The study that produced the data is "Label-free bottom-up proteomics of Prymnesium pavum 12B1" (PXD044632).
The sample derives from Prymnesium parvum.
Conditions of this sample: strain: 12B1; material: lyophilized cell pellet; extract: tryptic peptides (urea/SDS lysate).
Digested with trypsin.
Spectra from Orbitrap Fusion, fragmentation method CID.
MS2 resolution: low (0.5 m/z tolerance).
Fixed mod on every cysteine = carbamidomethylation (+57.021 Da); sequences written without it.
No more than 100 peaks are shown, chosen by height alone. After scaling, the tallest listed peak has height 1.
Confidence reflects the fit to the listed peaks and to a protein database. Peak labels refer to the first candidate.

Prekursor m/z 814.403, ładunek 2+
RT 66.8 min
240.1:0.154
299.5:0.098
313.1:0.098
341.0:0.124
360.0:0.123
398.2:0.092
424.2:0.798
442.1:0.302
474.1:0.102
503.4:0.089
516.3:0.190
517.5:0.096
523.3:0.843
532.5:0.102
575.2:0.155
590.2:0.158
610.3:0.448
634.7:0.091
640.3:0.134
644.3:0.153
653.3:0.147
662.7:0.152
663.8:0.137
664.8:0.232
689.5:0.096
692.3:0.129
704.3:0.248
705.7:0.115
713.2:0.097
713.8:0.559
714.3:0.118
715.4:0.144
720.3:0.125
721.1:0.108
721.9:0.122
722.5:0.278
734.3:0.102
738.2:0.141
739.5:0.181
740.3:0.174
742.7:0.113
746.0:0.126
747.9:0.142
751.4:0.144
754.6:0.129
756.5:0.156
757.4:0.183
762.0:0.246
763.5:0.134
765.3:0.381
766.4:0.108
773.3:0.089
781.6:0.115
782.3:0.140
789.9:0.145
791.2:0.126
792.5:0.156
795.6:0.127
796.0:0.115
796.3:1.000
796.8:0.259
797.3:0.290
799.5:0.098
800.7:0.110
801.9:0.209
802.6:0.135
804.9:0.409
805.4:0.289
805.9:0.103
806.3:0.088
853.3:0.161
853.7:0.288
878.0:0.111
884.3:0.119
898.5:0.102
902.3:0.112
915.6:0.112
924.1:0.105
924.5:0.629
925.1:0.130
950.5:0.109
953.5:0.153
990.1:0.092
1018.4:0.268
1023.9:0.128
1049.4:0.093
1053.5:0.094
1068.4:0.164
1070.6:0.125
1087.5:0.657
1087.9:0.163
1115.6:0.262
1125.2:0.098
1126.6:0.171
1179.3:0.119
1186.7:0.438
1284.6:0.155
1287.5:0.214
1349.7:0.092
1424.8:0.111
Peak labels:
y6	610.3
y7 +E	739.5
y8 +N	853.3
y9 +A	924.5
y10 +Y	1087.5
y11 +V	1186.7
b6	704.3
b9 +ANE	1018.4
b10 +P	1115.6
b13 +ATH	1424.8
b4-H2O	424.2
b5-H2O	523.3
b7-H2O	757.4
a3	313.1
y3 or b3	341.0
y4 or b4	442.1
y12 or b12	1287.5
precursor-H2O^2	805.4
Top candidate: (+42.01)-ANLTVYANEPATHGK
Confidence: secure, 99%
Elemental formula: C71H110N20O24 | Share of listed intensity explained: 33% | Bonds covered: 8 of 14 | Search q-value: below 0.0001 | Source protein: PPIase cyclophilin-type domain-containing protein (AB1Y20_010800, A0AB34IRT2) | Protein's organism: Prymnesium parvum | Residues whose order the peaks leave open: A1-T4, A11-H13, G14-K15